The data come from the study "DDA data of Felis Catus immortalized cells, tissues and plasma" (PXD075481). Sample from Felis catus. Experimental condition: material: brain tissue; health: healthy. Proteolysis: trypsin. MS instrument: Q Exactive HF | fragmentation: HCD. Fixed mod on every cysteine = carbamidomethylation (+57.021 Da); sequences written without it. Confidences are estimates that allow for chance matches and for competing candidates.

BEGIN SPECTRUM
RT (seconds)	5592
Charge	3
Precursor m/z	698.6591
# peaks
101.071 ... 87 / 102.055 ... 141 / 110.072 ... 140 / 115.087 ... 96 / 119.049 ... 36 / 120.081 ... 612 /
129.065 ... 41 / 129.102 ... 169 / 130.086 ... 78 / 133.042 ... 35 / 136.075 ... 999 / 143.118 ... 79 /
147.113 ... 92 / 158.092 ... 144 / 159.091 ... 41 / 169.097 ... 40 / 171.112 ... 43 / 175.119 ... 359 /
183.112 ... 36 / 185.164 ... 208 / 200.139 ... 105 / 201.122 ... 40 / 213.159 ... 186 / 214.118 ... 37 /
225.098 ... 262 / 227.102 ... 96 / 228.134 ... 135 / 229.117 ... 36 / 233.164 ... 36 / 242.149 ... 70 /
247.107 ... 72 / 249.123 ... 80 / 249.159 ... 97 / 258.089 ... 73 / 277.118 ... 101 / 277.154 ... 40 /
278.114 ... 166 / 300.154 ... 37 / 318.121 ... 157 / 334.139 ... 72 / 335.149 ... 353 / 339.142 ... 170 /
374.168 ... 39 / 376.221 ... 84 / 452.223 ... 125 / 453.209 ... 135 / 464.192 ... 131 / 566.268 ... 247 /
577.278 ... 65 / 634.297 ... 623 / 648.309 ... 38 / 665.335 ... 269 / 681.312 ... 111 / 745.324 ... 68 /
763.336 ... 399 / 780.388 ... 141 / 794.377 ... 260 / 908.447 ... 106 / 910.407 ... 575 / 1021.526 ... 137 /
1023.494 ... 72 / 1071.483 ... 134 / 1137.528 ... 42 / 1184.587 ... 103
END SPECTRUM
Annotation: [(175.12, "y1+ +R"), (335.15, "y2+ +C"), (464.19, "y3+ +E"), (577.28, "y4+ +L"), (634.30, "y5+ +G"), (763.34, "y6+ +E"), (910.41, "y7+ +F"), (1023.49, "y8+ +I"), (1137.53, "y9+ +N"), (225.10, "b2+ +SH"), (339.14, "b3+ +N"), (452.22, "b4+ +L"), (566.27, "b5+ +N"), (665.34, "b6+ +V"), (794.38, "b7+ +E"), (1071.48, "b9+ +YN"), (158.09, "y1-NH3+"), (318.12, "y2-NH3+"), (745.32, "y6-H2O+"), (648.31, "b6-NH3+"), (143.12, "int. GL-CO"), (171.11, "int. GL"), (200.14, "int. NL-CO"), (201.12, "int. VE-CO"), (214.12, "int. NV"), (228.13, "int. NL"), (229.12, "int. VE"), (249.12, "int. FE-CO"), (277.12, "int. FE"), (278.11, "int. YN"), (300.15, "int. EGL"), (334.14, "int. FEG"), (102.06, "imm(E)"), (110.07, "imm(H)"), (120.08, "imm(F)"), (133.04, "imm(C(cam))"), (136.08, "imm(Y)")]
Ranking:
1. SHNLNVEYNIFEGLECR: 0.99
Modifications: only the fixed ones | Formula: C90H136N26O30S | Calculated monoisotopic mass: 2092.9636 Da | Precursor mass error: -3.9 ppm | Backbone bonds with an ion: 15 of 16 | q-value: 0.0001 | Protein match: Dihydropyrimidinase like 4 (DPYSL4, A0ABI7X607) | Protein positions: 511-527 | Organism: Felis catus | Residues the ladder does not order: S1-H2